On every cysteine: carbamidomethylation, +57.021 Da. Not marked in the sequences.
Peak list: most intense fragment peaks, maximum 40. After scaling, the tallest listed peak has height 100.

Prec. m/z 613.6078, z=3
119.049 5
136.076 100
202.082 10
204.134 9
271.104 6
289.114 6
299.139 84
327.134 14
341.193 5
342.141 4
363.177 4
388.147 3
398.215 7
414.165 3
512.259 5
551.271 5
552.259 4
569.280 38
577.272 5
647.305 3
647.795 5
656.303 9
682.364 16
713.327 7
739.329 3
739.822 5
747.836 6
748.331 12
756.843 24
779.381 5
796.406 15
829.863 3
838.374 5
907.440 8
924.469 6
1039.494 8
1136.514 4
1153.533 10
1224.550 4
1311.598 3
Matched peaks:
136.076: immonium Y
299.139: a2
569.280: y6
756.843: y15(2+)
682.364: y7
796.406: y8
327.134: b2
748.331: y15-NH3(2+)
1153.533: y11
202.082: SN internal
204.134: y2
656.303: y13(2+)
1039.494: y10
907.440: y9-NH3
398.215: y4
713.327: y14(2+)
747.836: y15-H2O(2+)
924.469: y9
289.114: SNS internal
271.104: SNS-H2O internal
341.193: y3
512.259: y5
838.374: y16(2+)
779.381: y8-NH3
577.272: y11(2+)
647.795: y13-NH3(2+)
1136.514: y11-NH3
647.305: y13-H2O(2+)
829.863: y16-NH3(2+)
414.165: b3
1311.598: y13
388.147: SAND internal
Best candidate: YYSNSANDQNLGNGHGK (0.99)
PTMs: none
Monoisotopic mass: 1837.7980 Da
Mass error: +2.0 ppm
Intensity explained: 93%
Cleavages seen: 14 of 16
Protein: Hyaluronan and proteoglycan link protein 3 (HAPLN3, Q96S86)
Protein positions: 25-41
Organism: Homo sapiens
Order not fixed by the main ion series: S5-A6, G16-K17

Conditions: The sample material stems from Homo sapiens. Fragmentation: HCD.